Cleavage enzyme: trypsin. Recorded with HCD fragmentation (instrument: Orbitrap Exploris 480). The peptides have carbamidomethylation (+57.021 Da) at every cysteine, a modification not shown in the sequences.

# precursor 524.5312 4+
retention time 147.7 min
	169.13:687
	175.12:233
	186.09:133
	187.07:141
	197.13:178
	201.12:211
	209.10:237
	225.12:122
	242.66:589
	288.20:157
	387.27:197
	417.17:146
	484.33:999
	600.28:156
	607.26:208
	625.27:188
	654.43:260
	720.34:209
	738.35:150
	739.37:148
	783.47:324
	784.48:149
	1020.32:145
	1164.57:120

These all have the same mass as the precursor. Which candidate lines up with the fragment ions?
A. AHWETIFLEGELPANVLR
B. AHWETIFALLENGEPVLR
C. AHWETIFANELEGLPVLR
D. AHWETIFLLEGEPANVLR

Candidate C: AHWETIFANELEGLPVLR. Matching b and y ions: 6 for A, 8 for B, 11 for C and 6 for D.

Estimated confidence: 99%
Fragment assignments: 175.12 = y1+, 288.20 = y2+, 387.27 = y3+, 484.33 = y4+, 242.66 = y4++, 654.43 = y6+, 783.47 = y7+, 209.10 = b2+, 625.27 = b5+, 738.35 = b6+, 600.28 = b10++, 607.26 = b5-H2O+, 720.34 = b6-H2O+, 169.13 = internal-PV-CO, 187.07 = internal-EG, 197.13 = internal-PV